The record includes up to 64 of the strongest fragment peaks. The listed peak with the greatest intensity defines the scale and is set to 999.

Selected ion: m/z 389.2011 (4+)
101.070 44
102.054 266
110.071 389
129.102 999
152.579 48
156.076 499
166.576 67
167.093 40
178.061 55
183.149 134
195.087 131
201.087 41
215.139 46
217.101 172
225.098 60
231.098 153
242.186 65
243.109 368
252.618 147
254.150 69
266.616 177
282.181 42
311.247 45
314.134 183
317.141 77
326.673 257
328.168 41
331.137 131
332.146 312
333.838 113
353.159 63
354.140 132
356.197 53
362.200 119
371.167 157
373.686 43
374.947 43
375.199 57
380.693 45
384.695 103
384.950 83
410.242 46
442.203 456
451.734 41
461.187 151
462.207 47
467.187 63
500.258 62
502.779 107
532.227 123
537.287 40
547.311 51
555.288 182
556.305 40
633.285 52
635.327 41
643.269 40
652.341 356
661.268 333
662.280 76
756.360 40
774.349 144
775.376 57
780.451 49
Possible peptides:
  GHHEAEIKPLAQSH (99%)
Calculated mass: 1552.7746 Da | Precursor error: +0.4 ppm | Matched intensity: 68% | Bonds covered: 13 of 13 | Precursor neutral mass: 1552.775 Da | Order not shown by the fragments: none
Annotation:
imm(Q): 101.070
imm(E): 102.054
imm(H): 110.071
y1: 156.076
b3^2+: 166.576
a2: 167.093
b2: 195.087
internal EA: 201.087
y2-18: 225.098
b4^2+: 231.098
internal IK: 242.186
y2: 243.109
b5^2+: 266.616
internal PLA: 282.181
b3-18: 314.134
y6^2+: 326.673
b6^2+: 331.137
b3: 332.146
b9^3+: 333.838
y3-18: 353.159
y3-17: 354.140
y3: 371.167
y13^4+: 374.947
y13^4+ isotope: 375.199
prec-18^4+: 384.695
internal PLAQ: 410.242
y4: 442.203
b4: 461.187
internal HEAE: 467.187
b9^2+: 500.258
y9-18^2+: 502.779
b5: 532.227
y5: 555.288
y6: 652.341
b6: 661.268
b7: 774.349

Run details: The biological source of the sample is Homo sapiens. How were the ions fragmented? By HCD.